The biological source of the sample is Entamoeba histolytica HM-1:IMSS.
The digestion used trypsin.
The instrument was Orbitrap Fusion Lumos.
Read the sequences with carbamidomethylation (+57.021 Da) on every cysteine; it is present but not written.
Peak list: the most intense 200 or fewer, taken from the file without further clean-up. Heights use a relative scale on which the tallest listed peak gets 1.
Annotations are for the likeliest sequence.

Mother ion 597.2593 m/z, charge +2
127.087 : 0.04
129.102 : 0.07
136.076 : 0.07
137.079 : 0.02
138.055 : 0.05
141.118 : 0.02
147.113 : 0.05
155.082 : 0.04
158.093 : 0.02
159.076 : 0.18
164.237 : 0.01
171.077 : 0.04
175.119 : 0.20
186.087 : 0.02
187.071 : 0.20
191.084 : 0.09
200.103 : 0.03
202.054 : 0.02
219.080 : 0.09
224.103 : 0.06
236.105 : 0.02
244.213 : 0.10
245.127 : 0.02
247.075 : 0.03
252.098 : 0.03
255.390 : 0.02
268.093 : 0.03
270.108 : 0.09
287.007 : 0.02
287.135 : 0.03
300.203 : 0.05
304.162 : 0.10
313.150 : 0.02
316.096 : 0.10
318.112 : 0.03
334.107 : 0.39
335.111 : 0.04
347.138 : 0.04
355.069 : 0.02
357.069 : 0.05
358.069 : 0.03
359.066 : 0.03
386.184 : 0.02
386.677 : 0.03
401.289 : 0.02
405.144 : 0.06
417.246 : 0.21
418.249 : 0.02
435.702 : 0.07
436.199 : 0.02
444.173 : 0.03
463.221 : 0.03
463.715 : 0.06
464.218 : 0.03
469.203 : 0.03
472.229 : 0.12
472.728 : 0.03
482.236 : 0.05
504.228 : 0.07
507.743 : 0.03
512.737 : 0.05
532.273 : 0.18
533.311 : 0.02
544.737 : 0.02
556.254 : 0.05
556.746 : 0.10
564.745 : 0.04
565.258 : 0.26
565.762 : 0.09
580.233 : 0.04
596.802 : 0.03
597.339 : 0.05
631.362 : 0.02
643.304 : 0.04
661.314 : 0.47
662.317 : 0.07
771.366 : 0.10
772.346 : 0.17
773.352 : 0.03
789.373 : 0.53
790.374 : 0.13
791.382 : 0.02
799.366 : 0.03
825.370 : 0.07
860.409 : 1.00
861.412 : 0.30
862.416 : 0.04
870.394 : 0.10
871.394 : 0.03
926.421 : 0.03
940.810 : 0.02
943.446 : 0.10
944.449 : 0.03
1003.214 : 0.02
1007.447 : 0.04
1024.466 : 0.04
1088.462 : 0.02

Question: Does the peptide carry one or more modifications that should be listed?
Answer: Reportable modification: yes; oxidation on M3.

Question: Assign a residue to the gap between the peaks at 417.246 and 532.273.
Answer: The step is 115.027; aspartate (D) has residue mass 115.027 and matches it.

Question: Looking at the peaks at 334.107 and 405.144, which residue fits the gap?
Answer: The gap comes to 71.037. The residue that fits is alanine (A), residue mass 71.037.

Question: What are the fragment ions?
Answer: 158.093: y1-NH3+, 159.076: a2+, 175.119: y1+, 187.071: b2+, 191.084: int AM(+15.99)-CO, 200.103: int AQ, 219.080: int AM(+15.99), 270.108: b3-CH4SO+, 287.135: y2-NH3+, 304.162: y2+, 316.096: b3-H2O+, 334.107: b3+, 335.111: b3+ iso1, 347.138: int M(+15.99)AQ, 386.184: y6-H2O++, 386.677: y6-NH3++, 405.144: b4+, 417.246: y3+, 418.249: y3+ iso1, 444.173: int AQED, 469.203: b5-CH4SO+, 472.229: y8-CH4SO++, 472.728: y8-CH4SO++ iso1, 504.228: y8++, 532.273: y4+, 565.258: prec-CH4SO++, 565.762: prec-CH4SO++ iso1, 643.304: y5-H2O+, 661.314: y5+, 662.317: y5+ iso1, 771.366: y6-H2O+, 772.346: y6-NH3+, 773.352: y6-NH3+ iso1, 789.373: y6+, 790.374: y6+ iso1, 791.382: y6+ iso2, 860.409: y7+, 861.412: y7+ iso1, 862.416: y7+ iso2, 943.446: y8-CH4SO+, 944.449: y8-CH4SO+ iso1, 1007.447: y8+

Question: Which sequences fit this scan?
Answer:
#1 DAM(+15.99)AQEDIER (99%)

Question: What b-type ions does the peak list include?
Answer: b2, b3 and b4.

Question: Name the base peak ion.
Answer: You are looking at y7+ at m/z 860.409, which corresponds to the last 7 residues (AQEDIER), charge 1+.

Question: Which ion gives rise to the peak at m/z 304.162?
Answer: You are looking at y2+ at m/z 304.162, which corresponds to the last 2 residues (ER), charge 1+.

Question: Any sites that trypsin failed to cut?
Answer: Count: 0.